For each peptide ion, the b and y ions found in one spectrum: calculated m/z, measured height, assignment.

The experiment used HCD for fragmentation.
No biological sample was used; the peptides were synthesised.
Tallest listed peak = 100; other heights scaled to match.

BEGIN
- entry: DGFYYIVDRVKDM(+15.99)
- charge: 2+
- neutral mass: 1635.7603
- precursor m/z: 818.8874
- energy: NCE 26
281.080:44% [y2], 320.124:100% [b3], 409.175:33% [y3], 483.187:44% [b4], 577.797:22% [y9++],
646.251:44% [b5], 659.329:44% [y10++], 664.345:33% [y5], 736.364:56% [b12++], 759.335:22% [b6],
761.374:56% [y12++], 779.372:33% [y6], 878.440:67% [y7], 991.524:56% [y8], 1154.587:44% [y9],
1228.600:22% [b10], 1317.651:11% [y10], 1356.695:11% [b11]
END

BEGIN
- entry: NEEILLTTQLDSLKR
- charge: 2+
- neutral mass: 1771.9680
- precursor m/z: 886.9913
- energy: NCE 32
175.119:16% [y1], 244.093:64% [b2], 303.214:4% [y2], 373.135:100% [b3], 416.298:1% [y3],
486.219:56% [b4], 503.330:24% [y4], 531.301:2% [y9++], 587.843:5% [y10++], 599.304:22% [b5],
618.357:10% [y5], 644.385:7% [y11++], 700.927:4% [y12++], 712.388:5% [b6], 731.441:13% [y6],
765.448:4% [y13++], 813.435:2% [b7], 829.970:2% [y14++], 859.500:15% [y7], 960.547:37% [y8],
1061.595:89% [y9], 1174.679:70% [y10], 1287.763:61% [y11], 1400.847:15% [y12], 1529.890:7% [y13]
END

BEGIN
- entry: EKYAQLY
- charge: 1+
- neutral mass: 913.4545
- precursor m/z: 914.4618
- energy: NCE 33
182.081:34% [y1], 258.145:55% [b2], 295.165:26% [y2], 421.208:100% [b3], 423.224:17% [y3],
492.245:48% [b4], 620.304:31% [b5], 733.388:47% [b6]
END

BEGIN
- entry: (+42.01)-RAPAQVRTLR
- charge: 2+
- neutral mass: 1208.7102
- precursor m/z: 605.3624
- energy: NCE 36
175.119:58% [y1], 199.119:100% [b1], 270.156:36% [b2], 283.656:3% [b5++], 288.203:11% [y2],
322.714:1% [y5++], 333.190:2% [b6++], 367.209:2% [b3], 389.251:17% [y3], 411.241:20% [b7++],
438.246:11% [b4], 461.764:12% [b8++], 506.307:14% [y9++], 518.307:22% [b9++], 545.352:3% [y4],
566.305:26% [b5], 665.373:14% [b6], 821.474:3% [b7], 922.522:3% [b8], 940.569:15% [y8],
1011.606:18% [y9], 1035.606:7% [b9]
END

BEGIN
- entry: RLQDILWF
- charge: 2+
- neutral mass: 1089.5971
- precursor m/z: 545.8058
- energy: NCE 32
166.086:38% [y1], 352.166:13% [y2], 463.266:4% [b7++], 513.278:23% [b4], 626.362:43% [b5],
739.446:100% [b6], 925.525:20% [b7]
END

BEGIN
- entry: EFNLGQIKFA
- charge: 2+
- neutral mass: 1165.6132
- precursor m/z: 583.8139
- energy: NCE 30
237.123:60% [y2], 277.118:34% [b2], 332.195:9% [y6++], 365.218:81% [y3], 391.161:43% [b3],
478.302:25% [y4], 504.245:10% [b4], 606.361:9% [y5], 663.382:100% [y6], 689.325:10% [b6],
776.466:26% [y7], 802.409:10% [b7], 890.509:44% [y8], 1037.578:3% [y9]
END